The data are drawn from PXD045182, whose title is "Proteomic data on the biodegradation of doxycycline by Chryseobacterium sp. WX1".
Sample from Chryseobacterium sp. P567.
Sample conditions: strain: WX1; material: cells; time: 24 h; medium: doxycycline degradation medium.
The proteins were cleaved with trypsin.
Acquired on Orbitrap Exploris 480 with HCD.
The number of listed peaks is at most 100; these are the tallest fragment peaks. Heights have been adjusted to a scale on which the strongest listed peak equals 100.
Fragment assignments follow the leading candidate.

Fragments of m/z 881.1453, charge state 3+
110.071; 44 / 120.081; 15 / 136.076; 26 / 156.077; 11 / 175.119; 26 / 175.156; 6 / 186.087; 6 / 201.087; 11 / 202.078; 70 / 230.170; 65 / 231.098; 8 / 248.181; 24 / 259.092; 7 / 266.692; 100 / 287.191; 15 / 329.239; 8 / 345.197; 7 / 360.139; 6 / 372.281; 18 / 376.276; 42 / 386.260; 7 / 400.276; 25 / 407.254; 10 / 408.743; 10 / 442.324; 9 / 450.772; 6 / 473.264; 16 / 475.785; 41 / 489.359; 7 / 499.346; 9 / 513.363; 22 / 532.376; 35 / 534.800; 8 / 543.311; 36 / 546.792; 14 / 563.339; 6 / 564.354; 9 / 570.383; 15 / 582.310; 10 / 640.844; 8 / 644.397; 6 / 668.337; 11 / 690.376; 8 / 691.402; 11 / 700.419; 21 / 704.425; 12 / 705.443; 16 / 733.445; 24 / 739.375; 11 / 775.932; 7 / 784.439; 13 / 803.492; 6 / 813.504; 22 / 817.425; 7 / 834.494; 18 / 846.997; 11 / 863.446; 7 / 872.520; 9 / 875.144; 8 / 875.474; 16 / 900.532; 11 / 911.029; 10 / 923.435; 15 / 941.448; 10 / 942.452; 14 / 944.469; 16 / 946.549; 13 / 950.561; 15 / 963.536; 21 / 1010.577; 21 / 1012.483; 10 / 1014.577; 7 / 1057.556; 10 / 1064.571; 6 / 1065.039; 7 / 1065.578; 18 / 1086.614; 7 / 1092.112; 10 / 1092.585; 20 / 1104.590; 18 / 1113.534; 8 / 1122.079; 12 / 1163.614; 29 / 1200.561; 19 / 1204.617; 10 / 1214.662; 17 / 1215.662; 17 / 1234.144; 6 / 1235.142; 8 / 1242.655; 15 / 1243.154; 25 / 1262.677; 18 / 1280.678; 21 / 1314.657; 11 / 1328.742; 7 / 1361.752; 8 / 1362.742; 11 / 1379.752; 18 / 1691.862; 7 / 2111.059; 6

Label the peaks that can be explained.
120.081	imm(F)
136.076	imm(Y)
175.119	y1
201.087	int(EA)
230.170	cleaved tag
231.098	int(TE)
259.092	int(EE)
266.692	y2²⁺
287.191	b1
360.139	int(TEE)
372.281	a2
400.276	b2
475.785	y6²⁺
513.363	b3
532.376	y2
570.383	b4
640.844	y9²⁺
690.376	y10²⁺
704.425	y4
733.445	b5
803.492	y5
834.494	b6
875.144	precursor-H2O³⁺
875.474	precursor-NH3³⁺
950.561	y6
963.536	b7
1065.039	y17²⁺
1092.585	b8
1163.614	b9
1262.677	b10
1280.678	y9
1361.752	b11
1379.752	y10
1691.862	b14
2111.059	y17-H2O

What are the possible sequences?
* (+229.16)-GILGYTEEAVVSQDFVGDK(+229.16)R (near certain, 99%)

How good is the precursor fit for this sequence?
The calculated m/z is 881.1461, so the error is -0.9 ppm.

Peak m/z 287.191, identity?
The peak at m/z 287.191 belongs to b1, i.e. the first residue (G), charge 1+.